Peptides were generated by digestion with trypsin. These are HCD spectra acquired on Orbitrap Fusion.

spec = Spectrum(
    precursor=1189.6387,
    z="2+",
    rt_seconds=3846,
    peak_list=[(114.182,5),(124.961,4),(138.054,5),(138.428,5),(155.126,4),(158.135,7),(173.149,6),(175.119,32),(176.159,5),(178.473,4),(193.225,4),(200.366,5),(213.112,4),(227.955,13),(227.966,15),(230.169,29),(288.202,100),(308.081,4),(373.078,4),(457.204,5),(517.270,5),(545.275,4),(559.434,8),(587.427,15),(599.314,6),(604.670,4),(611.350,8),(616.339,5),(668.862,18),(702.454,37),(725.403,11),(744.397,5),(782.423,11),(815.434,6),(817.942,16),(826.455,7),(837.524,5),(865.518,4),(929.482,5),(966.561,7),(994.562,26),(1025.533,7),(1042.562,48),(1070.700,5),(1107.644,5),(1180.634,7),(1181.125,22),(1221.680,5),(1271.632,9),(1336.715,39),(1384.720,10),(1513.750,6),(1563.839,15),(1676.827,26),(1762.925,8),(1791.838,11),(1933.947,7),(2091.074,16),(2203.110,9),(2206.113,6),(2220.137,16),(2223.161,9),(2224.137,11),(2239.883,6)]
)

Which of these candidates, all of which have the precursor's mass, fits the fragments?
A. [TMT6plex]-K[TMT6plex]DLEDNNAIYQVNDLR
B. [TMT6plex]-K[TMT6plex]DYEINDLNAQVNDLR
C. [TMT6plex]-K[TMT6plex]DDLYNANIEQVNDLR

(B)
b and y ions matched to peaks: 12 for A, 26 for B and 12 for C.

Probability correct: 0.99
Assignments: y(1) at 175.119, whole tag at 230.169, y(2) at 288.202, int NDLN at 457.204, y(4) at 517.270, a(1) at 559.434, b(1) at 587.427, y(5)-17 at 599.314, y(5) at 616.339, b(2) at 702.454, b(8)^2 at 725.403, y(6) at 744.397, b(9)^2 at 782.423, y(7) at 815.434, b(10)^2 at 817.942, a(3) at 837.524, b(3) at 865.518, y(8) at 929.482, a(4) at 966.561, b(4) at 994.562, y(9)-17 at 1025.533, y(9) at 1042.562, b(5) at 1107.644, precursor-18^2 at 1180.634, precursor-17^2 at 1181.125, b(6) at 1221.680, y(11) at 1271.632, b(7) at 1336.715, y(12) at 1384.720, y(13) at 1513.750, b(9) at 1563.839, y(14) at 1676.827, b(11) at 1762.925, y(15) at 1791.838, b(14) at 2091.074